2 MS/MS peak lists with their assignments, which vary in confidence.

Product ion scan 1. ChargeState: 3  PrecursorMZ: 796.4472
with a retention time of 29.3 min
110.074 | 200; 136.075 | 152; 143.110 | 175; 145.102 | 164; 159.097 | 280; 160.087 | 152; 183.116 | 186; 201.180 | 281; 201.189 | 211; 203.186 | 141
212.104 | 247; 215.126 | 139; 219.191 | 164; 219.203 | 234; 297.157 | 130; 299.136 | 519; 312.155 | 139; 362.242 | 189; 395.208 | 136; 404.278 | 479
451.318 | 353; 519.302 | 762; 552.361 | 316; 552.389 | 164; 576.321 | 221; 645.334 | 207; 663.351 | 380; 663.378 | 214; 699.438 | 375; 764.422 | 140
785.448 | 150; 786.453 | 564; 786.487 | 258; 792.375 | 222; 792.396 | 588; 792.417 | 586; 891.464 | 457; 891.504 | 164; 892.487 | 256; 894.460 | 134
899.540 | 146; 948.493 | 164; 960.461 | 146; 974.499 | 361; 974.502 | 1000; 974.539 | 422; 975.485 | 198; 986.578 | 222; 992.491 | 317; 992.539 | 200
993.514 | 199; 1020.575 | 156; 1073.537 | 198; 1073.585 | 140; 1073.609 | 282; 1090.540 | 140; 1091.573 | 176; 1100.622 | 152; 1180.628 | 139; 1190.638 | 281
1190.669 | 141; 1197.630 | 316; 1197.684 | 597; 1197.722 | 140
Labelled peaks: 451.32 is y1, 552.36 is y2, 699.44 is y3, 786.45 is y4, 899.54 is y5, 986.58 is y6, 1100.62 is y7, 1197.68 is y8, 404.28 is b1, 519.30 is b2, 576.32 is b3, 663.35 is b4, 792.40 is b5, 891.46 is b6, 992.54 is b7, 1091.57 is b8, 1190.67 is b9, 1180.63 is y8-NH3, 645.33 is b4-H2O, 974.50 is b7-H2O, 1073.59 is b8-H2O, 212.10 is internal PN
Candidates: {"[+304.2054]-VDGSEVTVVPNSLSFTK[+304.2054]": "75%"}

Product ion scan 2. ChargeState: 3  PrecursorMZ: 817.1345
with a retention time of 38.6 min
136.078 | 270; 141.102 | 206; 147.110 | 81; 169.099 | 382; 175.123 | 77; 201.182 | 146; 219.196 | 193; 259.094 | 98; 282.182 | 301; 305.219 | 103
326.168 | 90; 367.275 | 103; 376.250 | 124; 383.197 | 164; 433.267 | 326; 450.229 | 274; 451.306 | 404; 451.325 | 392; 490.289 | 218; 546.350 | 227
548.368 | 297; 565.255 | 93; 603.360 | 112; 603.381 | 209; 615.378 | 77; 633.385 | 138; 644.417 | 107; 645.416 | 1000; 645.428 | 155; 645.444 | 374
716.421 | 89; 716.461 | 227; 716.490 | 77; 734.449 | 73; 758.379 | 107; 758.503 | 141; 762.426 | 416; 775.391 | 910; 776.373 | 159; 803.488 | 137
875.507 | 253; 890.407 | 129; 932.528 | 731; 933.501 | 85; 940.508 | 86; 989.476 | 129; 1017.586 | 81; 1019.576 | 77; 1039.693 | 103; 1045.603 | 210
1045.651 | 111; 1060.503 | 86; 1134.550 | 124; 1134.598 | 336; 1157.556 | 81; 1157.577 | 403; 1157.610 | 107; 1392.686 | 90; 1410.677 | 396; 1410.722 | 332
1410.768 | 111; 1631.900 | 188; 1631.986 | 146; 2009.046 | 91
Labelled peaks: 451.33 is y1, 548.37 is y2, 645.43 is y3, 758.50 is y4, 1039.69 is y7, 376.25 is b1, 490.29 is b2, 603.38 is b3, 716.46 is b4, 803.49 is b5, 1019.58 is b7, 1134.60 is b8, 1410.72 is b10, 1392.69 is b10-H2O, 282.18 is internal PAL
Candidates: {"[+304.2054]-ANLLSSEDFEPALIPPK[+304.2054]": "75%"}

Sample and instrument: The material is from Arachis hypogaea. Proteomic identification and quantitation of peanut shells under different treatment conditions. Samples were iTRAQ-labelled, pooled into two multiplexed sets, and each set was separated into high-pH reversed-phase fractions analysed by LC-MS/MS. Experimental condition: run type: fraction series; material: shell; extract: high-pH reversed-phase peptide fraction; itraq channels: mixed treatment conditions. Protein digestion was performed with trypsin. For these measurements the instrument was TripleTOF 5600.